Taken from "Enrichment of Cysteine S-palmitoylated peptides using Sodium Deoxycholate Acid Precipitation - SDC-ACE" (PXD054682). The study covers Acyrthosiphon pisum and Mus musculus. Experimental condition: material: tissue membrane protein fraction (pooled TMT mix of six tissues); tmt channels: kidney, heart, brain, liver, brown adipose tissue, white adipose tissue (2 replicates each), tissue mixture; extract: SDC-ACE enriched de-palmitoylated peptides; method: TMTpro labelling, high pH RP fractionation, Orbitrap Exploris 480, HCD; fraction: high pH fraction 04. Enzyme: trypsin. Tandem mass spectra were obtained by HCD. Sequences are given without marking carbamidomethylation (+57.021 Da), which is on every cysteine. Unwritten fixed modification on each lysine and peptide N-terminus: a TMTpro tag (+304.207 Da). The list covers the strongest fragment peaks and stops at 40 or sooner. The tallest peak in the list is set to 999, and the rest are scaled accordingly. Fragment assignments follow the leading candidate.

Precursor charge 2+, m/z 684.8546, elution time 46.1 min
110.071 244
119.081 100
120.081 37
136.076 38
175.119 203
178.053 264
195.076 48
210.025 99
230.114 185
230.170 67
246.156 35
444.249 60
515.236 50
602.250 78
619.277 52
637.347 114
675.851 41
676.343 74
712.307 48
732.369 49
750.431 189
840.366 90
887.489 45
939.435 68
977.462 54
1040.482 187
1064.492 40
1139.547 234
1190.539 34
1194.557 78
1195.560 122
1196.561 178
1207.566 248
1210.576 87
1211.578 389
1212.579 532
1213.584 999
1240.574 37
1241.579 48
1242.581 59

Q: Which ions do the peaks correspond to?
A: y1 +R at 175.119; y4 +HFC at 619.277; y8 at 977.462; b4 at 637.347; b5 +L at 750.431; b6 +H at 887.489; b6^2 at 444.249; y4-NH3 at 602.250; prec-H2O^2 at 675.851; prec-NH3^2 at 676.343; Imm-H at 110.071; Imm-F at 120.081

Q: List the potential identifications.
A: SSSALHFCR
Reliability: firm